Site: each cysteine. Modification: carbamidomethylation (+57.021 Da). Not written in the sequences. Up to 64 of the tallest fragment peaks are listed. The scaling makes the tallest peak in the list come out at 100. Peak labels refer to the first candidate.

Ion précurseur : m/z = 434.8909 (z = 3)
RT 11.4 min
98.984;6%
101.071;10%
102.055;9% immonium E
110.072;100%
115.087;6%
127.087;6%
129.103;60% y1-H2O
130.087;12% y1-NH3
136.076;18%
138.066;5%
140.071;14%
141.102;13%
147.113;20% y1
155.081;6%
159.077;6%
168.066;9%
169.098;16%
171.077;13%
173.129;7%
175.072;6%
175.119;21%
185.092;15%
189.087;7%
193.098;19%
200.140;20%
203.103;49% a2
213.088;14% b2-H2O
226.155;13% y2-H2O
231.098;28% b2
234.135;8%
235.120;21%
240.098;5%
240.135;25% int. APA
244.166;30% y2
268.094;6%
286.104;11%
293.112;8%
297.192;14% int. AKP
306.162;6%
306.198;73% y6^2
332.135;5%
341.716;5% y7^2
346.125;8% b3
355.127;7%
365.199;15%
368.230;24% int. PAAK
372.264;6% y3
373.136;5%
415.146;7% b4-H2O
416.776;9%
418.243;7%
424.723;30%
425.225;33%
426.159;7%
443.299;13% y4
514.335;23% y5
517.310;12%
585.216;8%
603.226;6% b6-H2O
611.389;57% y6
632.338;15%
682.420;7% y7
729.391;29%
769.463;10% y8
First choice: TEN[+0.9840]STSAPAAKPK
Probability: 0.98
Theoretical neutral mass: 1301.6463 Da; Precursor error: +3.5 ppm; Matched intensity: 47%; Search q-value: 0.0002; Order not shown by the fragments: T1-E2, S4-T5

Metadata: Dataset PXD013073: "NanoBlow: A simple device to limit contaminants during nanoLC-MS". Sample organism: Mus musculus. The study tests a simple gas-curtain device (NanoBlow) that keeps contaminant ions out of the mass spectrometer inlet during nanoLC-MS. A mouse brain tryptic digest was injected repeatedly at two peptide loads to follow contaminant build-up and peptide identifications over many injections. Conditions of this sample: material: brain tryptic digest; dose: 100 ng peptide injected. Digestion protease: trypsin. The mass spectrometer used was Q Exactive, with HCD as the fragmentation method.